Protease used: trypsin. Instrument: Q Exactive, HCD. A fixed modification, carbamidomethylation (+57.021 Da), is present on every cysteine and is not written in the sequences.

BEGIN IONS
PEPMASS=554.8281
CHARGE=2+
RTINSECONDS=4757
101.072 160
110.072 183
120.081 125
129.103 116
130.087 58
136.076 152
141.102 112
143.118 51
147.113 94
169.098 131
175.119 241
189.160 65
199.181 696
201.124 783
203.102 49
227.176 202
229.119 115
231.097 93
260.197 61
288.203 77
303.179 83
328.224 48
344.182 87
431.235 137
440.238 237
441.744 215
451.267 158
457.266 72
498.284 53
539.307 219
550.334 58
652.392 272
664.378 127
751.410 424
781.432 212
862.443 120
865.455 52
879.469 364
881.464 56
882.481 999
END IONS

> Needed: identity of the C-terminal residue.
R (arginine).

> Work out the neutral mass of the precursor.
Neutral mass: 1107.642 Da; formula: (m/z − 1.00728) × 2.

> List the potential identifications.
{"LITELVHQR": "99%"}

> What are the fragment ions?
y1 at 175.119 | y2 at 303.179 | y3 at 440.238 | y4 at 539.307 | y5 at 652.392 | y6 at 781.432 | y7 at 882.481 | y7++ at 441.744 | y8++ at 498.284 | b2 at 227.176 | b3 at 328.224 | b4 at 457.266 | y7-NH3 at 865.455 | a2 at 199.181 | int(TE-CO) at 203.102 | int(TE) at 231.097 | int(ITE) at 344.182 | Q immonium at 101.072 | H immonium at 110.072

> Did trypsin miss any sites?
None were missed.

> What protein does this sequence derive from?
Cytoplasmic dynein 1 heavy chain 1 (DYNC1H1, Q14204, Homo sapiens), residues 1811 to 1819; number of other genes with the same peptide: 27.